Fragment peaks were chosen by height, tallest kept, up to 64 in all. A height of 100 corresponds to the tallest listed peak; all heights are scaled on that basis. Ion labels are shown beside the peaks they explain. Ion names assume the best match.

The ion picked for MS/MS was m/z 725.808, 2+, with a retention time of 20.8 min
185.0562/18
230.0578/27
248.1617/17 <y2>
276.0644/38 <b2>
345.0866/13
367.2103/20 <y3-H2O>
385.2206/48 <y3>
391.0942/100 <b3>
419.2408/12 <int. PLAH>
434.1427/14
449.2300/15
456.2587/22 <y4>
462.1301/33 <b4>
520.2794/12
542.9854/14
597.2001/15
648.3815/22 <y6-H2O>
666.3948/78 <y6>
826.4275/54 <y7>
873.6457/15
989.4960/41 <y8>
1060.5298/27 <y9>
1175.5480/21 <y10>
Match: C(cam)DDAYC(cam)PLAHTK
Chance of being right: 0.99
Other contenders: none found
PTMs: carbamidomethylation on C1 and carbamidomethylation on C6
Formula: C60H91N17O21S2
Bonds covered: 8 of 11
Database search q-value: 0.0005
Observed mass: 1449.601 Da
Order not shown by the fragments: C1-D2, P7-L8, T11-K12

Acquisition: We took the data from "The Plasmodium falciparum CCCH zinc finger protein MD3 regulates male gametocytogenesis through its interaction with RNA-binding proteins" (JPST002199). Recorded for this sample: organism: Plasmodium falciparum. For digestion, trypsin was used. Fragmentation was carried out by HCD.